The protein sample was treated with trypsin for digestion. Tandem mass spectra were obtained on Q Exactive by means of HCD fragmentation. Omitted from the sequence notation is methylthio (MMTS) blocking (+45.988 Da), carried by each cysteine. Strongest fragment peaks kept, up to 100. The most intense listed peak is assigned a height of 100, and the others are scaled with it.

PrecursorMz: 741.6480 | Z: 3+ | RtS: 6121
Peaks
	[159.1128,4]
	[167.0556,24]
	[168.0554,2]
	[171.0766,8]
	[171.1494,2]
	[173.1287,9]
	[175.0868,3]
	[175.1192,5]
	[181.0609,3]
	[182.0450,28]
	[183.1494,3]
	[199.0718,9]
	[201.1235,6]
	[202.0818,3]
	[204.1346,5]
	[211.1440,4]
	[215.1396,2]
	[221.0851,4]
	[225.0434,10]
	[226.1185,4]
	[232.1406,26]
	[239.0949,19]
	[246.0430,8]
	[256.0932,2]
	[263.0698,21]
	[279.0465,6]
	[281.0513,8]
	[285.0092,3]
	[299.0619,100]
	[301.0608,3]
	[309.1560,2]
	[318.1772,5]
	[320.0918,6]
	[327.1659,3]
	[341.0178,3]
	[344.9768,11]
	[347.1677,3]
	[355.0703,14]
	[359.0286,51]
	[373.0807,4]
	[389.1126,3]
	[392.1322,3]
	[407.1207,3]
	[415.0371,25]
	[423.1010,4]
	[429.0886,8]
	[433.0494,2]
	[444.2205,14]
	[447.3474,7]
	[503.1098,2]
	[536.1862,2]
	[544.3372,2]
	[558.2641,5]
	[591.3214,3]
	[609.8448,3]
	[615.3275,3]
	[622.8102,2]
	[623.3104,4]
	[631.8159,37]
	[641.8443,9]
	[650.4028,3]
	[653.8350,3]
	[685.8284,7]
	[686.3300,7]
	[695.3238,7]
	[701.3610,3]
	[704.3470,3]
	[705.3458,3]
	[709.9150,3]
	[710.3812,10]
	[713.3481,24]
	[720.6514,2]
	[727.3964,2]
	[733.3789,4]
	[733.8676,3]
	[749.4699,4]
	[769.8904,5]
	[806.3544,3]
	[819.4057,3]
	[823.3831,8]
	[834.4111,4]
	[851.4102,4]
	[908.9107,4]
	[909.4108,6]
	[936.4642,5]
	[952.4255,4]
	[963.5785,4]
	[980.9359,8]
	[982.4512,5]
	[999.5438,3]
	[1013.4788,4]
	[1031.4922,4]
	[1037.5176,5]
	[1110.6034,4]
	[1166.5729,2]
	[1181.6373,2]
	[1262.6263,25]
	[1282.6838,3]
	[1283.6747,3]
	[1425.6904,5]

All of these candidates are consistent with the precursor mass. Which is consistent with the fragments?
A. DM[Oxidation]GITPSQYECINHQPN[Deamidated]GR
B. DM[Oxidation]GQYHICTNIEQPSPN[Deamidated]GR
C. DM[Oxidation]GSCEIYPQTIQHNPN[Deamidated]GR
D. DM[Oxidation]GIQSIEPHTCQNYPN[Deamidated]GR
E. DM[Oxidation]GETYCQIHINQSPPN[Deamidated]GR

The peptide is DM[Oxidation]GSCEIYPQTIQHNPN[Deamidated]GR (C). Matches (b and y ions) = 10 for A, 8 for B, 21 for C, 8 for D and 8 for E.

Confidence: 0.99
Labelled peaks: 175.12 = y1, 199.07 = b2-64, 232.14 = y2, 256.09 = b3-64, 263.07 = b2, 309.16 = internal-PQT-18, 320.09 = b3, 327.17 = internal-PQT, 347.17 = y3, 389.11 = b4-18, 392.13 = internal-CEI, 407.12 = b4, 423.10 = internal-GSCE, 444.22 = y4, 558.26 = y5, 622.81 = y11-18^2, 631.82 = y11^2, 695.32 = y6, 704.35 = y12-18^2, 713.35 = y12^2, 769.89 = y13^2, 806.35 = y7-17, 823.38 = y7, 834.41 = y14^2, 908.91 = y15^2, 909.41 = y15^2 iso1, 936.46 = y8, 952.43 = y16^2, 980.94 = y17^2, 1037.52 = y9, 1262.63 = y11, 1425.69 = y12